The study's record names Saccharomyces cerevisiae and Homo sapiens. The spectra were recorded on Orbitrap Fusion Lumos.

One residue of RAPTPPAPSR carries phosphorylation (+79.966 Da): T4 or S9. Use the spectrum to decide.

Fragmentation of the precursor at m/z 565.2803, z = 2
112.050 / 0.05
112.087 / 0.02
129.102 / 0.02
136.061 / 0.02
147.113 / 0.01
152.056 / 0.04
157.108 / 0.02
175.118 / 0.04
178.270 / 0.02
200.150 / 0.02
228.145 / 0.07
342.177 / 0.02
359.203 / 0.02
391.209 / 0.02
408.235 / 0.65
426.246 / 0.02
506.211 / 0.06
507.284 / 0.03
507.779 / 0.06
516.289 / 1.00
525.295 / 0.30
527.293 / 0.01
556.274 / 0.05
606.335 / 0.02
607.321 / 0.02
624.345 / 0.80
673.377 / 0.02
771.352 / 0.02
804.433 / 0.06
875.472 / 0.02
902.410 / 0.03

b4 at 506.211, y6 at 624.345 and b7 at 771.352 will fit T4 but will not fit S9. T4 is the site: RAPT(ph)PPAPSR.

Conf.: almost certain, 99%
Interpreted peaks:
| m/z | ion |
|---|---|
| 516.289 | precursor-H3PO4++ |
| 624.345 | y6 |
| 408.235 | b4-H3PO4 |
| 228.145 | b2 |
| 506.211 | b4 |
| 804.433 | y8-H3PO4 |
| 556.274 | precursor-H2O++ |
| 175.118 | y1 |
| 902.410 | y8 |
| 342.177 | y3-NH3 |
| 606.335 | y6-H2O |
| 771.352 | b7 |
| 200.150 | a2 |
| 875.472 | y9-H3PO4 |
| 112.087 | Imm-R-NH3 |
| 673.377 | b7-H3PO4 |
| 359.203 | y3 |
| 157.108 | y1-H2O |
| 607.321 | y6-NH3 |
| 527.293 | y5 |